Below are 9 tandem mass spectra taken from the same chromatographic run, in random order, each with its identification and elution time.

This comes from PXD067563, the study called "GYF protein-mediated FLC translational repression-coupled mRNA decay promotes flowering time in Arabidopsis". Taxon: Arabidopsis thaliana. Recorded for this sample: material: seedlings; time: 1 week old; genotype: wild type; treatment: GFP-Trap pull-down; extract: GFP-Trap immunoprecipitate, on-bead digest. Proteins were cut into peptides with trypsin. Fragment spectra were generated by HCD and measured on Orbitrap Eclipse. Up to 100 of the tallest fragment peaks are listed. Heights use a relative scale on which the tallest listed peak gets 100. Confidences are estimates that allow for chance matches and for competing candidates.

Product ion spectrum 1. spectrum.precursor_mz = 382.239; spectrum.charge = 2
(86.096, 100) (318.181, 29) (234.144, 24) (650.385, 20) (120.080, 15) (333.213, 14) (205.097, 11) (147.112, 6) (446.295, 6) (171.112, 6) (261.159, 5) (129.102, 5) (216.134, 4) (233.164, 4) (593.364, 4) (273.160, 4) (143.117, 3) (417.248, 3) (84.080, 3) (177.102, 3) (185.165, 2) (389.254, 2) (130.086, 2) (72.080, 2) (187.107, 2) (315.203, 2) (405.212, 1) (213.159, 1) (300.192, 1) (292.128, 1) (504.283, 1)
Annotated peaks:
| m/z | ion |
|---|---|
| 147.112 | y1 +K |
| 234.144 | y2 +S |
| 333.213 | y3 +V |
| 446.295 | y4 +L |
| 593.364 | y5 +F |
| 650.385 | y6 +G |
| 171.112 | b2 +IG |
| 318.181 | b3 +F |
| 129.102 | y1-H2O |
| 130.086 | y1-NH3 |
| 216.134 | y2-H2O |
| 315.203 | y3-H2O |
| 143.117 | a2 |
| 177.102 | int GF-CO |
| 185.165 | int LV-CO |
| 187.107 | int VS |
| 205.097 | int GF |
| 213.159 | int LV |
| 233.164 | int FL-CO |
| 261.159 | int FL |
| 300.192 | int LVS |
| 417.248 | int GFLV |
| 72.080 | immonium V |
| 84.080 | immonium K-NH3 |
| 86.096 | immonium L/I |
| 120.080 | immonium F |
Leading candidate: IGFLVSK 0.99
Elution time: 40.7 minutes

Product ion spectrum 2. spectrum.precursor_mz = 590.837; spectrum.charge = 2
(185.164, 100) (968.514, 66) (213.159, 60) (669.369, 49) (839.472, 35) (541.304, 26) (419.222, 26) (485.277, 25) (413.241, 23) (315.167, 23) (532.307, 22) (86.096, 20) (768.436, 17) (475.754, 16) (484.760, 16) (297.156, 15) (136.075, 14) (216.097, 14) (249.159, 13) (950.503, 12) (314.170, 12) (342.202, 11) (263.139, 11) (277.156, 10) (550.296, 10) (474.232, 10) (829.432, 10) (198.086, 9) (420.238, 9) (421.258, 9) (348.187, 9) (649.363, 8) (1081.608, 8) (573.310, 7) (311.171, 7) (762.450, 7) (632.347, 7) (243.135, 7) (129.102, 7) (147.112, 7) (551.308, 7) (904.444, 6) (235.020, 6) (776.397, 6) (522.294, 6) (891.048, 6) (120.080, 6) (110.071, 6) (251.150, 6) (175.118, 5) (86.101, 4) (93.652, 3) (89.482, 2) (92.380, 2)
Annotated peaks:
| m/z | ion |
|---|---|
| 147.112 | y1 +K |
| 348.187 | y3 +SN |
| 419.222 | y4 +A |
| 532.307 | y5 +I |
| 669.369 | y6 +H |
| 768.436 | y7 +V |
| 839.472 | y8 +A |
| 420.238 | y8++ |
| 968.514 | y9 +E |
| 484.760 | y9++ |
| 1081.608 | y10 +L |
| 541.304 | y10++ |
| 213.159 | b2 +VL |
| 342.202 | b3 +E |
| 413.241 | b4 +A |
| 649.363 | b6 +VH |
| 762.450 | b7 +I |
| 129.102 | y1-H2O |
| 950.503 | y9-H2O |
| 475.754 | y9-H2O++ |
| 185.164 | a2 |
| 243.135 | int LE |
| 251.150 | int HI |
| 314.170 | int LEA |
| 421.258 | int AVHI |
| 86.096 | immonium L/I |
| 110.071 | immonium H |
Leading candidate: VLEAVHIASNK 0.99
Elution time: 27.0 minutes

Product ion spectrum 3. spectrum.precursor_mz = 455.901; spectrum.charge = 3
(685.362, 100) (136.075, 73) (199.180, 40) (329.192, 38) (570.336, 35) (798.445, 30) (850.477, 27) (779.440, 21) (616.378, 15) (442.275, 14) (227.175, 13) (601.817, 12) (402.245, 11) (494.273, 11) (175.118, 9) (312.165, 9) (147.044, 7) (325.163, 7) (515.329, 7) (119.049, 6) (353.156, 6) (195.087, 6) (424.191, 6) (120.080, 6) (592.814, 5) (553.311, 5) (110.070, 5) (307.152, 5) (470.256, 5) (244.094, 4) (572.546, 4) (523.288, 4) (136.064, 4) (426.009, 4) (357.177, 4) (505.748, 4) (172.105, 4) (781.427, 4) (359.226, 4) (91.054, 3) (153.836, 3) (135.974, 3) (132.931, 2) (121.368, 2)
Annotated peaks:
| m/z | ion |
|---|---|
| 175.118 | y1 +R |
| 402.245 | y3 +NL |
| 515.329 | y4 +I |
| 616.378 | y5 +T |
| 779.440 | y6 +Y |
| 850.477 | y7 +A |
| 494.273 | y8++ +H |
| 601.817 | y11++ +GTG |
| 592.814 | y11-H2O++ |
| 353.156 | int GTGH |
| 110.070 | immonium H |
| 136.075 | immonium Y |
Leading candidate: YGTGHAYTINLR 0.99
Likely co-fragmented peptide: ILDQIPGR (2+, m/z 456.27): b2 227.175, y3 329.192, y4 442.275, y5 570.336, y6 685.362, y7 798.445
Elution time: 33.5 minutes

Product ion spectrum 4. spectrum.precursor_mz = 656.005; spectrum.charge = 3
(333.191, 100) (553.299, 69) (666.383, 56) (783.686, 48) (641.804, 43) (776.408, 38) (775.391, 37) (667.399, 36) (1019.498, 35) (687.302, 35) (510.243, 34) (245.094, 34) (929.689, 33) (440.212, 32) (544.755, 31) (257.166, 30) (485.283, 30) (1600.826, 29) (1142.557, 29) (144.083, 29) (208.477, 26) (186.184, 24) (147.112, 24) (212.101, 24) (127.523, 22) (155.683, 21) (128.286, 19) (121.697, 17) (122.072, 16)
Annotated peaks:
| m/z | ion |
|---|---|
| 147.112 | y1 +K |
| 333.191 | y2 +W |
| 775.391 | y6 |
| 1019.498 | y8 +PM(ox) |
| 510.243 | y8++ |
| 212.101 | b2 +NP |
| 440.212 | b4 +LD |
| 553.299 | b5 +L |
| 666.383 | b6 +L |
| 544.755 | y9-H2O++ |
| 641.804 | y11-H2O++ |
| 245.094 | int PM(ox) |
| 687.302 | int PM(ox)VLDD |
Leading candidate: NPLDLLPPSPM(ox)VLDDWK 0.99
Elution time: 79.2 minutes

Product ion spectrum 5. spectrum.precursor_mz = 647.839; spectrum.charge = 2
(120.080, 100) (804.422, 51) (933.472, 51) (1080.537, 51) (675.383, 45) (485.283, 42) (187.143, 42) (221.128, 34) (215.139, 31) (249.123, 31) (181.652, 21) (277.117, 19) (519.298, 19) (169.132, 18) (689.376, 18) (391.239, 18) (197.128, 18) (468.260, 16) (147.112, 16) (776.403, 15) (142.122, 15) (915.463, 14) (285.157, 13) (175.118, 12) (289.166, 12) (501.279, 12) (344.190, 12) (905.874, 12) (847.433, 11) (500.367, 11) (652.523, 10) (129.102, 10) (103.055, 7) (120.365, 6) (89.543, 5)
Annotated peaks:
| m/z | ion |
|---|---|
| 147.112 | y1 +K |
| 391.239 | y3 +ML |
| 519.298 | y4 +Q |
| 675.383 | y6 +GV |
| 804.422 | y7 +E |
| 933.472 | y8 +E |
| 1080.537 | y9 +F |
| 215.139 | b2 +LT |
| 129.102 | y1-H2O |
| 915.463 | y8-H2O |
| 197.128 | b2-H2O |
| 344.190 | b3-H2O |
| 187.143 | a2 |
| 221.128 | int TF-CO |
| 249.123 | int TF |
| 277.117 | int FE |
| 285.157 | int GVQ |
| 120.080 | immonium F |
Leading candidate: LTFEEGVQMLK 0.99
Elution time: 60.0 minutes

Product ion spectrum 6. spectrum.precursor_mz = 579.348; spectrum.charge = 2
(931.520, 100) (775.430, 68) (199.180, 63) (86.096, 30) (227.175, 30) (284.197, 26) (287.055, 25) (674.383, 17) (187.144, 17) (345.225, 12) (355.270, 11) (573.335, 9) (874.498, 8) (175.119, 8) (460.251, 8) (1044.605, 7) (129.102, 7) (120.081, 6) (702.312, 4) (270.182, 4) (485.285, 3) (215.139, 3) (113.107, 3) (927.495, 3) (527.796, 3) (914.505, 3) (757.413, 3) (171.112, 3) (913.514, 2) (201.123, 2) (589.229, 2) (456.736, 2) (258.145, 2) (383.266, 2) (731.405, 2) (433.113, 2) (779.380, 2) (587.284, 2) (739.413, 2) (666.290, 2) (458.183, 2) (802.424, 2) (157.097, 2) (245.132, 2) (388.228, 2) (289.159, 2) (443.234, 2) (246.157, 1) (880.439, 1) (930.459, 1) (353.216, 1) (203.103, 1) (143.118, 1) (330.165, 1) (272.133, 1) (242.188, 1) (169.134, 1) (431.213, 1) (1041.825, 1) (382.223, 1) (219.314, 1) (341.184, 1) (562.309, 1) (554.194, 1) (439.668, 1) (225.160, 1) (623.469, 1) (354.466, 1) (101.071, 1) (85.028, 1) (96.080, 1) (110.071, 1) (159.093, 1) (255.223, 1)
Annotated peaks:
| m/z | ion |
|---|---|
| 175.119 | y1 +R |
| 246.157 | y2 +A |
| 345.225 | y3 +V |
| 460.251 | y4 +D |
| 573.335 | y5 +L |
| 674.383 | y6 +T |
| 775.430 | y7 +T |
| 874.498 | y8 +V |
| 931.520 | y9 +G |
| 1044.605 | y10 +L |
| 227.175 | b2 +LL |
| 284.197 | b3 +G |
| 383.266 | b4 +V |
| 757.413 | y7-H2O |
| 913.514 | y9-H2O |
| 199.180 | a2 |
| 355.270 | a4 |
| 129.102 | int GV-CO |
| 143.118 | int LG-CO |
| 157.097 | int GV |
| 171.112 | int LG |
| 187.144 | int TL-CO |
| 201.123 | int VT |
| 203.103 | int TT |
| 215.139 | int TL |
| 258.145 | int GVT |
| 270.182 | int LGV |
| 330.165 | int TLD |
| 431.213 | int TTLD |
| 86.096 | immonium L/I |
Leading candidate: LLGVTTLDVAR 0.99
Elution time: 53.9 minutes

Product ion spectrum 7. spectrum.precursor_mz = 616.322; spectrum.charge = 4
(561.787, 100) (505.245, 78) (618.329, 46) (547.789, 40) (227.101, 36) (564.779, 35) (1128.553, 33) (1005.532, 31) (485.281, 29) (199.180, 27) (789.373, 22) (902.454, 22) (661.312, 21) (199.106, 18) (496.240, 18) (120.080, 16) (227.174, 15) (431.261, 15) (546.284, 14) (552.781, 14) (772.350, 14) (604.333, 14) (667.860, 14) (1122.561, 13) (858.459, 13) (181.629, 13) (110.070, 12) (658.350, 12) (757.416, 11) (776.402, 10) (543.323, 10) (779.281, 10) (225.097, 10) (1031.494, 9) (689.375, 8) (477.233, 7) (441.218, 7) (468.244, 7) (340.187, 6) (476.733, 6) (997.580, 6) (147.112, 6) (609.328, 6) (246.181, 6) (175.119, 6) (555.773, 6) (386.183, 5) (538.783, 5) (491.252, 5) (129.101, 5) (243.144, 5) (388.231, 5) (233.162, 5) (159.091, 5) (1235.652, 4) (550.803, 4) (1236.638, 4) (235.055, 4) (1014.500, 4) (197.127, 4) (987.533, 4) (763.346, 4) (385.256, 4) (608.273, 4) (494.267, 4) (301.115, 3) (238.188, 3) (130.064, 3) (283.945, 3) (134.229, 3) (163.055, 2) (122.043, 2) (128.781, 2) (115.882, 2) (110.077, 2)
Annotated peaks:
| m/z | ion |
|---|---|
| 147.112 | y1 +K |
| 246.181 | y2 +V |
| 431.261 | y4 +GQ |
| 546.284 | y5 +D |
| 661.312 | y6 +D |
| 789.373 | y7 +Q |
| 902.454 | y8 +I |
| 1031.494 | y9 +E |
| 1128.553 | y10 +P |
| 564.779 | y10++ |
| 225.097 | b2 +HS |
| 441.218 | b8++ |
| 476.733 | b9++ +A |
| 505.245 | b10++ +G |
| 1122.561 | b11 +L |
| 561.787 | b11++ |
| 1235.652 | b12 +I |
| 618.329 | b12++ |
| 667.860 | b13++ +V |
| 129.101 | y1-H2O |
| 772.350 | y7-NH3 |
| 386.183 | y7-H2O++ |
| 555.773 | y10-H2O++ |
| 496.240 | b10-H2O++ |
| 552.781 | b11-H2O++ |
| 609.328 | b12-H2O++ |
| 197.127 | int VP |
| 199.106 | int PE-CO |
| 199.180 | int LI-CO |
| 227.101 | int PE |
| 227.174 | int LI |
| 301.115 | int DGQ |
| 340.187 | int PEI |
| 468.244 | int PEIQ |
| 110.070 | immonium H |
| 120.080 | immonium F |
| 477.233 | b9++ M+1 |
Leading candidate: HSFTIHTGAGLIVPEIQDDGQVK 0.99
Elution time: 55.4 minutes

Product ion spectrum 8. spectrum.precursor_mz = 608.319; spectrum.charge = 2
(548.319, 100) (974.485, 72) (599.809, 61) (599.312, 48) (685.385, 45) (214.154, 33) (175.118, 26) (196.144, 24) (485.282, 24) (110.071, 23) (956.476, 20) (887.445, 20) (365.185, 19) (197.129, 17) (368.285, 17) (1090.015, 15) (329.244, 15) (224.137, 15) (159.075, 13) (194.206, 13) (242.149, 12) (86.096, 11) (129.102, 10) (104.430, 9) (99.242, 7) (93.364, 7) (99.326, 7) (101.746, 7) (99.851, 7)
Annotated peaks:
| m/z | ion |
|---|---|
| 175.118 | y1 +R |
| 548.319 | y4 +PIY |
| 685.385 | y5 +H |
| 887.445 | y7 +AM |
| 974.485 | y8 +S |
| 242.149 | b2 +QL |
| 956.476 | y8-H2O |
| 224.137 | b2-H2O |
| 214.154 | a2 |
| 599.312 | precursor-H2O++ |
| 599.809 | precursor-NH3++ |
| 159.075 | int SA |
| 86.096 | immonium L/I |
| 110.071 | immonium H |
Leading candidate: QLSAMHPIYR 0.99
Elution time: 29.4 minutes

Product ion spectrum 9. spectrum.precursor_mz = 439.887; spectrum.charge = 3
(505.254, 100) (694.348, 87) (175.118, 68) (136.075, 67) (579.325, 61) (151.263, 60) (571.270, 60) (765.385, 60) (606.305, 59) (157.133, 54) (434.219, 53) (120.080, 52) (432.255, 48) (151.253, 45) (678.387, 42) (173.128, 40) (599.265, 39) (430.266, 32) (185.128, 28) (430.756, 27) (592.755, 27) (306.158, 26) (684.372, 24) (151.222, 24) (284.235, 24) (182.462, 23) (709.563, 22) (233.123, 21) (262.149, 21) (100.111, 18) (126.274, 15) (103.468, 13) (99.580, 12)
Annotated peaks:
| m/z | ion |
|---|---|
| 175.118 | y1 +R |
| 306.158 | y2 +M |
| 434.219 | y3 +Q |
| 505.254 | y4 +A |
| 606.305 | y5 +T |
| 599.265 | b6 |
| 694.348 | b7-H2O |
| 571.270 | a6 |
Leading candidate: LPTDDGLTAQMR 0.99
Elution time: 39.1 minutes